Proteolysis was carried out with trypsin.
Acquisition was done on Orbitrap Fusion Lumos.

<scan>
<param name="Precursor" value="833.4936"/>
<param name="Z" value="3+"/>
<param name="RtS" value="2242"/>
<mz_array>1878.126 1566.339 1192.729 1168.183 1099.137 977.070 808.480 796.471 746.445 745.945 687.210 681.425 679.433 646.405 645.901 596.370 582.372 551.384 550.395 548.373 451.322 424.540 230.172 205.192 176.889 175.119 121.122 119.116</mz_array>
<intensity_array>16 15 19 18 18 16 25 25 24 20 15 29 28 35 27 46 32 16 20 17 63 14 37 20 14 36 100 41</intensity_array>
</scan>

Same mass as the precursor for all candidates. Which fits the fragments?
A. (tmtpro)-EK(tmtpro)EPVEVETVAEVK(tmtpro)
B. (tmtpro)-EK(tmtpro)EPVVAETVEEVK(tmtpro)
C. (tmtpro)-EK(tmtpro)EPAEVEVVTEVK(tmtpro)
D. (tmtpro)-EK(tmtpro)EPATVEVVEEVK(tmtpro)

Chosen: B ((tmtpro)-EK(tmtpro)EPVVAETVEEVK(tmtpro)).

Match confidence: 0.99
Annotated peaks: 451.32 is y1, 550.40 is y2, 596.37 is b5 2+, 645.90 is b6 2+, 646.41 is b6 2+ M+1, 679.43 is y3, 681.43 is b7 2+, 745.95 is b8 2+, 746.45 is b8 2+ M+1, 796.47 is b9 2+, 808.48 is y4